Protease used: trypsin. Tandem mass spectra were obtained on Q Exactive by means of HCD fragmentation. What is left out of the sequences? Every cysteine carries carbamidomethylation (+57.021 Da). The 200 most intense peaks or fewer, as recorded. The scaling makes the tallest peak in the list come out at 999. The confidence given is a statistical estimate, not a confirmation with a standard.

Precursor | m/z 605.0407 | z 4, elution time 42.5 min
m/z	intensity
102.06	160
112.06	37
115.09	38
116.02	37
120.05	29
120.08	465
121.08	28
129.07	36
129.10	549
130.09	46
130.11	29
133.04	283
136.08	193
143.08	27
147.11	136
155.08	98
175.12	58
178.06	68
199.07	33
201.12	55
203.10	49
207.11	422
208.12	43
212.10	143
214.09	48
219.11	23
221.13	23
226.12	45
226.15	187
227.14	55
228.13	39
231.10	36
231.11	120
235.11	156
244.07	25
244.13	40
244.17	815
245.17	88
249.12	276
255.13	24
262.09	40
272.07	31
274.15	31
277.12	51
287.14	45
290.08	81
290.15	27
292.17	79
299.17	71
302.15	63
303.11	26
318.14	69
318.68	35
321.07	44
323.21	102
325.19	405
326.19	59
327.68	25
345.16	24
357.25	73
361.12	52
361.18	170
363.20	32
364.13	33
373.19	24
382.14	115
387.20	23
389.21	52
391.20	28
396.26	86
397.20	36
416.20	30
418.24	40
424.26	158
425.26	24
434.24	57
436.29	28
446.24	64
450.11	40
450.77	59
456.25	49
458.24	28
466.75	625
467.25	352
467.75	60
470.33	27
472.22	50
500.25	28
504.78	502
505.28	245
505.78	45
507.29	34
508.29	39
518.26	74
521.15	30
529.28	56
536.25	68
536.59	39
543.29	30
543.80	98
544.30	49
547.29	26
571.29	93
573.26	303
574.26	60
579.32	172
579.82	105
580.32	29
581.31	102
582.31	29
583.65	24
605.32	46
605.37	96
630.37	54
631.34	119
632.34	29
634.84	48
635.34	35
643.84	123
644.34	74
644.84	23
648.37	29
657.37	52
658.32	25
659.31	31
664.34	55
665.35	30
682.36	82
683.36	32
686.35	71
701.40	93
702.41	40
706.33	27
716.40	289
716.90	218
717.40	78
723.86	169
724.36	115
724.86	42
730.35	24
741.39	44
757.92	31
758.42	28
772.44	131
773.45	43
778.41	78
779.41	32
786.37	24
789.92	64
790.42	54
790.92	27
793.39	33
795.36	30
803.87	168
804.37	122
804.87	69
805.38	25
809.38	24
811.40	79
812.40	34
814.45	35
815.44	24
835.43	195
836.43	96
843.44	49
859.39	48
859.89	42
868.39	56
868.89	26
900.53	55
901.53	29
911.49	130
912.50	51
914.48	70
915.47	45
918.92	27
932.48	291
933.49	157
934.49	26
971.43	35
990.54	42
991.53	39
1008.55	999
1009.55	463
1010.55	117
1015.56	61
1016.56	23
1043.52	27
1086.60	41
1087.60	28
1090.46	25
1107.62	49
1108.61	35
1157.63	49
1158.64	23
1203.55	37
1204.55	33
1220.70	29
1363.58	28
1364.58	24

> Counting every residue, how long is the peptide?
21 residues.

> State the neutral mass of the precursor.
With 1.00728 as the proton mass, (m/z − 1.00728) × 4 = 2416.134 Da.

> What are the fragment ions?
ion	m/z
imm(E)	102.06
imm(F)	120.08
imm(F) iso1	121.08
y1-H2O	129.10
y1-NH3	130.09
y1-H2O iso1	130.11
imm(C(cam))	133.04
imm(Y)	136.08
y1	147.11
y2-H2O	226.15
y2-NH3	227.14
y2	244.17
y2 iso1	245.17
b2-H2O	274.15
int. AAF	290.15
b2	292.17
int. AAC	303.11
int. ACL	345.16
y3	357.25
int. CQ[Deamidated]A	361.12
b3	363.20
int. CLL	387.20
int. AAFT	391.20
b7-H2O(2+)	397.20
int. AACL	416.20
int. KAAF	418.24
b4	434.24
int. ECC	450.11
y8(2+)	450.77
y4	470.33
y9(2+)	508.29
int. CCQ[Deamidated]A	521.15
y14(3+)	536.25
y14(3+) iso1	536.59
y10(2+)	543.80
y10(2+) iso1	544.30
y11(2+)	579.32
y11(2+) iso1	579.82
y11(2+) iso2	580.32
b5	581.31
b5 iso1	582.31
y5	630.37
y12-H2O(2+)	634.84
y12-H2O(2+) iso1	635.34
y12(2+)	643.84
y12(2+) iso1	644.34
y12(2+) iso2	644.84
b6-H2O	664.34
b6-H2O iso1	665.35
b6	682.36
b6 iso1	683.36
y6	701.40
y6 iso1	702.41
y13(2+)	723.86
y13(2+) iso1	724.36
y13(2+) iso2	724.86
y7	772.44
y7 iso1	773.45
b7-H2O	793.39
y14-NH3(2+)	795.36
y14(2+)	803.87
y14(2+) iso1	804.37
y14(2+) iso2	804.87
b7	811.40
b7 iso1	812.40
y15-H2O(2+)	859.39
y15-H2O(2+) iso1	859.89
y15(2+)	868.39
y15(2+) iso1	868.89
y8	900.53
y8 iso1	901.53
y16(2+)	918.92
b8	971.43
y9	1015.56
y9 iso1	1016.56
y10	1086.60
y10 iso1	1087.60
y11	1157.63
y11 iso1	1158.64

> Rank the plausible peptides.
YKAAFTECCQ[Deamidated]AADKAACLLPK (confident, 99%)

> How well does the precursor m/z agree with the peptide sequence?
Error +4.6 ppm vs. calculated m/z 605.0379.